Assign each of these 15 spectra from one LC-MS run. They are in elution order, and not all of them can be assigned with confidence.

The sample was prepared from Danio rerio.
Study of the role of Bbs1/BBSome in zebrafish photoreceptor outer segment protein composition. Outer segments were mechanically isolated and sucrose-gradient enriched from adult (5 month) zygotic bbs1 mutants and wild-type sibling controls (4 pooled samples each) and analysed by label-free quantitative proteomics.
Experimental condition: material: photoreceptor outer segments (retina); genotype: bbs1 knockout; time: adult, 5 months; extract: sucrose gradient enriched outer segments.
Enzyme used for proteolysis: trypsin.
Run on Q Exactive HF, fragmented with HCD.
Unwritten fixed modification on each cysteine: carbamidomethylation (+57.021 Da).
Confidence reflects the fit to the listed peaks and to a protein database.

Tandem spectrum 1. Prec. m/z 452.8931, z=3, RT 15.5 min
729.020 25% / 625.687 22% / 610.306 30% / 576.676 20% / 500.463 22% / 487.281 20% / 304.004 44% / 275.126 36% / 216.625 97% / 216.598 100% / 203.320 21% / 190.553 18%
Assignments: 275.126 -> b2 | 487.281 -> b4 | 610.306 -> y10++
Likeliest peptide: HHVLHDQEVDK
How sure: moderate
Precursor neutral mass: 1355.657 Da

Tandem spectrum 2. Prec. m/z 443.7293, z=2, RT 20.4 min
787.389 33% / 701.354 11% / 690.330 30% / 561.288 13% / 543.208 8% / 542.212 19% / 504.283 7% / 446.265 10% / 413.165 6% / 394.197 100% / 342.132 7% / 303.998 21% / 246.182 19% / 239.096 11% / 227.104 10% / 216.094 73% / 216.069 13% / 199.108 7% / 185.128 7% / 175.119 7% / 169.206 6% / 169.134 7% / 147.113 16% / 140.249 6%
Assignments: 147.113 -> y1 | 169.134 -> a2 | 199.108 -> PE-CO internal | 227.104 -> PE internal | 246.182 -> y2 | 342.132 -> PED internal | 394.197 -> y7++ | 413.165 -> PEDA internal | 446.265 -> y4 | 542.212 -> PEDAE internal | 561.288 -> y5 | 690.330 -> y6 | 787.389 -> y7
Likeliest peptide: VPEDAEVK
How sure: very strong
Protein: Solute carrier family 3 member 2a (slc3a2a, F1QSI9)
Protein positions: 40-47
Precursor neutral mass: 885.444 Da
Order not fixed by the main ion series: A5-E6

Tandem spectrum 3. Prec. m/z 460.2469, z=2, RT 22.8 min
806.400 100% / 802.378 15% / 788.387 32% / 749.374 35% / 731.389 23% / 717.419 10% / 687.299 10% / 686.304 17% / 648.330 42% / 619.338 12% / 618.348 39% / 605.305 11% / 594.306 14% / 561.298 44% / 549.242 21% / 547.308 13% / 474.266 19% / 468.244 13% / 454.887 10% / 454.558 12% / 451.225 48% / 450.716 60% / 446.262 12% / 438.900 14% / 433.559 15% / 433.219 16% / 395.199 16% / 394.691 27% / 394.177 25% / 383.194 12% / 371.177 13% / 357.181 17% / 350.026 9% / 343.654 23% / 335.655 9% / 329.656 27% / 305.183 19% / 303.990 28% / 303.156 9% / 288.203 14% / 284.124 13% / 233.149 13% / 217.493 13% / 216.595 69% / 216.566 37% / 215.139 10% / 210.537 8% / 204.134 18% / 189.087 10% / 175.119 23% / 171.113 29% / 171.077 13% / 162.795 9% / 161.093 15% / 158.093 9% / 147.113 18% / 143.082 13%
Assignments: 158.093 -> y1-NH3 | 171.113 -> b2 | 175.119 -> y1 | 288.203 -> y2 | 474.266 -> y4 | 561.298 -> y5 | 648.330 -> y6 | 749.374 -> y7 | 788.387 -> y8-H2O | 806.400 -> y8
Likeliest peptide: IGTSSGEIR
How sure: very strong
Precursor neutral mass: 918.479 Da
Order not fixed by the main ion series: G6-E7

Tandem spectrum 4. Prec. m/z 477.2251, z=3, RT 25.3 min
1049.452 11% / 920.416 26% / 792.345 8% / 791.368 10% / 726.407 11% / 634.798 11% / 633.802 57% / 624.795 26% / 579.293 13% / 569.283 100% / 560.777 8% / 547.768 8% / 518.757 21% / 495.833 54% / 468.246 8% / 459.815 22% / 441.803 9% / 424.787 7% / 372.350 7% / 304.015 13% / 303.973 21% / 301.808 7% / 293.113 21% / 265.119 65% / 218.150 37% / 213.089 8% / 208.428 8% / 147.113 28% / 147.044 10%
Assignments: 147.113 -> y1 | 218.150 -> y2 | 265.119 -> a2 | 293.113 -> b2 | 518.757 -> y8++ | 569.283 -> y9++ | 624.795 -> y10-H2O++ | 633.802 -> y10++
Likeliest peptide: YETFRQEEEAK
How sure: strong
Protein: Ubiquitin carboxyl-terminal hydrolase (uchl3, Q504C0)
Protein positions: 62-72
Precursor neutral mass: 1428.653 Da
Order not fixed by the main ion series: F4-E9

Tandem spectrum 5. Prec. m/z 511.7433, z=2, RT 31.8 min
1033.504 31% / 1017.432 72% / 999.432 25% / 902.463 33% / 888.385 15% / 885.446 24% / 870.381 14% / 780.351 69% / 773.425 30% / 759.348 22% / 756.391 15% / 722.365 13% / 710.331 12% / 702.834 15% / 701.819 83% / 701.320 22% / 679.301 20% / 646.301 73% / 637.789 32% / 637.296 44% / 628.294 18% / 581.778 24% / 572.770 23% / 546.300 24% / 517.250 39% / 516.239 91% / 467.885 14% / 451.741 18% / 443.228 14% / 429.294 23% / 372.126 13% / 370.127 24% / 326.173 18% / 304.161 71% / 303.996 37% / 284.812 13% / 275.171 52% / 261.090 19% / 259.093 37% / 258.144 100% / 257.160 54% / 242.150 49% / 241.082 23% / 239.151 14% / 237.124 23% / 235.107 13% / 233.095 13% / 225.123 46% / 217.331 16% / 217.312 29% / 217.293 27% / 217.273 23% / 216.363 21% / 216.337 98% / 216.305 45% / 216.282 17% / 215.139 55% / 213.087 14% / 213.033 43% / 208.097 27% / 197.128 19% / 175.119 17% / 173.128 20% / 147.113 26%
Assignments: 175.119 -> y1 | 215.139 -> a2 | 225.123 -> b2-H2O | 304.161 -> y2 | 326.173 -> b3-H2O | 516.239 -> y4 | 679.301 -> y5 | 701.320 -> b6-H2O | 780.351 -> y6
Likeliest peptide: EITYPDER
How sure: strong
Precursor neutral mass: 1021.472 Da
Order not fixed by the main ion series: E1-I2, P5-D6

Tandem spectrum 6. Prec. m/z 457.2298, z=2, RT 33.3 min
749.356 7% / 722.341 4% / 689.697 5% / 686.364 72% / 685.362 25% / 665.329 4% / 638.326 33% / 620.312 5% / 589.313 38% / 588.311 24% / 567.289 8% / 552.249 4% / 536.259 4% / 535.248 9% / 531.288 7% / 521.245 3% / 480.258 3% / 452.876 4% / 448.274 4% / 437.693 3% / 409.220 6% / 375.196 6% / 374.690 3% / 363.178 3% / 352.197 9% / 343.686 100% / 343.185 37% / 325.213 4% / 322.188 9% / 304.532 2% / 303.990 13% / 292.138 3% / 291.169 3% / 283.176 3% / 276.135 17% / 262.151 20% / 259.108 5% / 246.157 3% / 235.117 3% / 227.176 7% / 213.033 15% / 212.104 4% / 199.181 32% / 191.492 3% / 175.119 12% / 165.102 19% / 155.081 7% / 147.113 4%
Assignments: 259.108 -> b2-NH3 | 276.135 -> b2 | 352.197 -> y3 | 374.690 -> y8-H2O++ | 409.220 -> y4 | 480.258 -> y5 | 567.289 -> y6 | 620.312 -> y7-H2O | 638.326 -> y7 | 749.356 -> y8-NH3
Likeliest peptide: FQASAGPHV
How sure: strong
Protein: Electrogenic aspartate/glutamate antiporter SLC25A13, mitochondrial isoform X1 (slc25a13, A0AC58I1A9)
Protein positions: 659-667
Precursor neutral mass: 912.445 Da
Order not fixed by the main ion series: F1-Q2, P7-V9

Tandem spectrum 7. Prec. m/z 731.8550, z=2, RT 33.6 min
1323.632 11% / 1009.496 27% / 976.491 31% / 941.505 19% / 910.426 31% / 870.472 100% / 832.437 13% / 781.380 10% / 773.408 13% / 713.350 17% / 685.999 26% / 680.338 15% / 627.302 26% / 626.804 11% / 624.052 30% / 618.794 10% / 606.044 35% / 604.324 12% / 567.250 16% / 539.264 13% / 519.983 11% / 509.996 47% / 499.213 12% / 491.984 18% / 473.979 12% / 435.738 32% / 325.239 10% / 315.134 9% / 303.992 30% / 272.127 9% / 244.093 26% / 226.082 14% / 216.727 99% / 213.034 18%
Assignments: 272.127 -> b3 | 539.264 -> y10++ | 604.324 -> y5 | 832.437 -> y7 | 976.491 -> y9
Likeliest peptide: AAENTGSDLSEQIK
How sure: strong
Protein: Heme oxygenase (hmox1a, B0UXS0)
Protein positions: 8-21
Precursor neutral mass: 1461.695 Da
Order not fixed by the main ion series: A1-E3, G6-S7, D8-L9, S10-K14
Probably co-isolated: ASDGHVLTEVNEAPTANDKPK, charge 3, m/z 731.70; its peaks: 567.250 -> b6 | 680.338 -> b7 | 773.408 -> y7 | 781.380 -> b8 | 910.426 -> b9 | 941.505 -> y9 | 1009.496 -> b10

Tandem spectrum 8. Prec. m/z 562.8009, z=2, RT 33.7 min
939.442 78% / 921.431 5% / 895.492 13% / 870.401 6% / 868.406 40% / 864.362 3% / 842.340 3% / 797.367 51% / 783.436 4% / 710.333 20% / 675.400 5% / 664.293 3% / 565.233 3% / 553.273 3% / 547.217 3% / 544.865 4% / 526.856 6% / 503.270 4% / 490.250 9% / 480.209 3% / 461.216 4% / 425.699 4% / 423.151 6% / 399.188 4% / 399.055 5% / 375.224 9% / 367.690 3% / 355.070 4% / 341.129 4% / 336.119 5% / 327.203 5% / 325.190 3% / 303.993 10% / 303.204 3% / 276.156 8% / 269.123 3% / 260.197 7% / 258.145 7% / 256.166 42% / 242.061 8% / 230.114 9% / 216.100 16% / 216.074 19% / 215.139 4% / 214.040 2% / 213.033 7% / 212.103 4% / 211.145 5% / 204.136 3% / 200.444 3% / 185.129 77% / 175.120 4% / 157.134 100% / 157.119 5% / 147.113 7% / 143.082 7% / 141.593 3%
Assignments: 147.113 -> y1 | 204.136 -> y2 | 212.103 -> b2-H2O | 230.114 -> b2 | 269.123 -> b3-H2O | 303.204 -> y3 | 503.270 -> y10-H2O++ | 675.400 -> y7 | 895.492 -> y9
Likeliest peptide: TQGYSTAIVGK
How sure: weak
Precursor neutral mass: 1123.587 Da

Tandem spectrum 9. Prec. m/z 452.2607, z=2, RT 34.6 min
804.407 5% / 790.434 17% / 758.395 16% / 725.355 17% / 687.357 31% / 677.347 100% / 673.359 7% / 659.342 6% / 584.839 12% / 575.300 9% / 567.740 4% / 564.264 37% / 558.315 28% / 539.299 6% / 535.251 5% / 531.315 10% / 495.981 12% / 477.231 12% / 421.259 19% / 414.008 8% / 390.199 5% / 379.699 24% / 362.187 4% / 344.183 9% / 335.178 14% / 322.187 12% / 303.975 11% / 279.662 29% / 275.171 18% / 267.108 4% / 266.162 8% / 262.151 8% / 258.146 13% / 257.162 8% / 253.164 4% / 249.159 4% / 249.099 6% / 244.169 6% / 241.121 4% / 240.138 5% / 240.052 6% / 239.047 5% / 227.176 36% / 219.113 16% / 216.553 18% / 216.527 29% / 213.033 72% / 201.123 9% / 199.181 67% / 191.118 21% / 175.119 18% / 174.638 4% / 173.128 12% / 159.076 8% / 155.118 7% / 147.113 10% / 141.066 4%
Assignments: 147.113 -> y1 | 199.181 -> a2 | 227.176 -> b2 | 257.162 -> y2-H2O | 258.146 -> y2-NH3 | 275.171 -> y2 | 390.199 -> y3 | 477.231 -> y4 | 564.264 -> y5 | 659.342 -> y6-H2O | 677.347 -> y6 | 790.434 -> y7
Likeliest peptide: LLLSSDQK
How sure: very strong
Protein: Hepatic and glial cell adhesion molecule b isoform 1 precursor (hepacamb, A0AB13AAM5)
Protein positions: 194-201
Precursor neutral mass: 902.507 Da
Order not fixed by the main ion series: none
Probably co-isolated: FAEHVFR, charge 2, m/z 453.23; its peaks: 175.119 -> y1 | 219.113 -> b2 | 322.187 -> y2 | 421.259 -> y3 | 558.315 -> y4 | 687.357 -> y5 | 758.395 -> y6

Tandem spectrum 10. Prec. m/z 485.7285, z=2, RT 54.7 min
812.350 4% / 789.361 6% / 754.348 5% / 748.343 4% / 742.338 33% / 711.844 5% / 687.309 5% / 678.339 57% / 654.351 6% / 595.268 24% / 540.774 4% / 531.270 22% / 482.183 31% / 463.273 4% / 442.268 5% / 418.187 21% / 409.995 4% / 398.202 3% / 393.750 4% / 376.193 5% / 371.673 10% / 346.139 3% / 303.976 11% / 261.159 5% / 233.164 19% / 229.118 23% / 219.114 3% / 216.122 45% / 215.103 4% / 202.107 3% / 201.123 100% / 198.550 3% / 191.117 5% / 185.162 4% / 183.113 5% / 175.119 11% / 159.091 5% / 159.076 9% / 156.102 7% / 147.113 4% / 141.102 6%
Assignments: 175.119 -> y1 | 201.123 -> a2 | 229.118 -> b2 | 233.164 -> IF-CO internal | 261.159 -> IF internal | 371.673 -> y5++ | 418.187 -> y3-CH4SO | 482.183 -> y3 | 531.270 -> y4-CH4SO | 595.268 -> y4 | 678.339 -> y5-CH4SO | 742.338 -> y5
Likeliest peptide: DIFLCM(ox)R
How sure: moderate
Precursor neutral mass: 969.442 Da

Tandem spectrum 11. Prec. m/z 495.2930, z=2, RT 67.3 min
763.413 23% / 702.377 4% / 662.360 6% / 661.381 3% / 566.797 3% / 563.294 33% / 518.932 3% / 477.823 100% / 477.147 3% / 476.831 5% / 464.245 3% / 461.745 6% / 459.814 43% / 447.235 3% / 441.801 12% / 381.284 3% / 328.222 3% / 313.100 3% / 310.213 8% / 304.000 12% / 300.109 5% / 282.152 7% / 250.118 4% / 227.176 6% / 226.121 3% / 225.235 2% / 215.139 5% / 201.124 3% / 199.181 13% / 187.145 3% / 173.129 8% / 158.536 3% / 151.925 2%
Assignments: 199.181 -> a2 | 227.176 -> b2 | 282.152 -> y5++ | 310.213 -> b3-H2O | 328.222 -> b3 | 563.294 -> y5 | 662.360 -> y6 | 763.413 -> y7
Likeliest peptide: ILTVPFSGR
How sure: weak
Precursor neutral mass: 988.571 Da

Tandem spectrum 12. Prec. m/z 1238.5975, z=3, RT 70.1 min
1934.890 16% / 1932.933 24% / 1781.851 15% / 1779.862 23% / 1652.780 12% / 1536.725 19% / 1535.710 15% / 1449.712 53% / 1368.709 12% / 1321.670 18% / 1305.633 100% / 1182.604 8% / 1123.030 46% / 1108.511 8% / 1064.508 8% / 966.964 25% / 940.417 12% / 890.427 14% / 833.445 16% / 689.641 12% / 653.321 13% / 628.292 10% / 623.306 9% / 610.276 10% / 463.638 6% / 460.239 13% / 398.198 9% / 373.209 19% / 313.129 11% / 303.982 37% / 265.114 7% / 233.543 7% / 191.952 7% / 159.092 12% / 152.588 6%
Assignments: -
Likeliest peptide: unassigned
Precursor neutral mass: 3712.771 Da

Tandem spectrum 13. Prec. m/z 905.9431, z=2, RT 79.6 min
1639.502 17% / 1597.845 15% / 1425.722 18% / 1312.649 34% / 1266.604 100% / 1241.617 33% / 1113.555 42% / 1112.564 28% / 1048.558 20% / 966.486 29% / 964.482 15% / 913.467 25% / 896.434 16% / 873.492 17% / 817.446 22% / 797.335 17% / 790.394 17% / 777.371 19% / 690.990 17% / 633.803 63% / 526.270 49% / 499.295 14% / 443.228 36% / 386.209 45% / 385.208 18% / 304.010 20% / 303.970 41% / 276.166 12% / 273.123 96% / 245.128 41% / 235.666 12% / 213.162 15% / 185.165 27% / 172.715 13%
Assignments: -
Likeliest peptide: none found
Precursor neutral mass: 1809.872 Da

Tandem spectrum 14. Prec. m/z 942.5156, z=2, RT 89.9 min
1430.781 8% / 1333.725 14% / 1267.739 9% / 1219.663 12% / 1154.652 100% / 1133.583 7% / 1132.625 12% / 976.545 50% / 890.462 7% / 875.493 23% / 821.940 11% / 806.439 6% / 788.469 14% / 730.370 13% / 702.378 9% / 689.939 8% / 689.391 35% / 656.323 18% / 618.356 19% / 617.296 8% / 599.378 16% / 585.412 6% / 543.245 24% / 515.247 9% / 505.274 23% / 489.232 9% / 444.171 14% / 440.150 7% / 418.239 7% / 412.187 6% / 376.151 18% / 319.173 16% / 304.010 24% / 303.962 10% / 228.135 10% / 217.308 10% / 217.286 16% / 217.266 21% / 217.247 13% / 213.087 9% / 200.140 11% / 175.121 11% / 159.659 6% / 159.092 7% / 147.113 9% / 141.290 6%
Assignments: 175.121 -> y1 | 376.151 -> PDY internal | 489.232 -> PDYL internal | 585.412 -> y5 | 617.296 -> b6 | 702.378 -> a7 | 730.370 -> b7 | 821.940 -> y14++ | 1154.652 -> y10 | 1267.739 -> y11 | 1430.781 -> y12
Likeliest peptide: LGAPDYLPTQQDILLAR
How sure: strong
Protein: Guanine nucleotide binding protein (G protein), alpha 13b (gna13b, A4FVJ5)
Protein positions: 184-200
Precursor neutral mass: 1883.017 Da
Order not fixed by the main ion series: L1-A3, P4-D5, P8-D12, I13-A16
Probably co-isolated: ADQEVICYQDSALNSGVTSVALSVSGR, charge 3, m/z 942.79; its peaks: 319.173 -> y3 | 418.239 -> y4 | 444.171 -> b4 | 505.274 -> y5 | 543.245 -> b5 | 618.356 -> y6 | 656.323 -> b6 | 689.391 -> y7 | 788.469 -> y8 | 875.493 -> y9 | 976.545 -> y10 | 1132.625 -> y12 | 1219.663 -> y13

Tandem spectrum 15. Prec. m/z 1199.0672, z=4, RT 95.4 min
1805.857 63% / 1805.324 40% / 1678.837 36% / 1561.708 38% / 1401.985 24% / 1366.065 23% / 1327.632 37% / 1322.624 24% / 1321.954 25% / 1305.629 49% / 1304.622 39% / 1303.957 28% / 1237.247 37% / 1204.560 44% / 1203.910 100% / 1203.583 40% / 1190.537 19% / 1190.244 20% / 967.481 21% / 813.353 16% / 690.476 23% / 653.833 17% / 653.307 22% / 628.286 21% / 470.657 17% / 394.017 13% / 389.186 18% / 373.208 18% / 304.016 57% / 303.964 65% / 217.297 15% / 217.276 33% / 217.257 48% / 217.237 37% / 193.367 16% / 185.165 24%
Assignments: -
Likeliest peptide: not identified
Precursor neutral mass: 4792.240 Da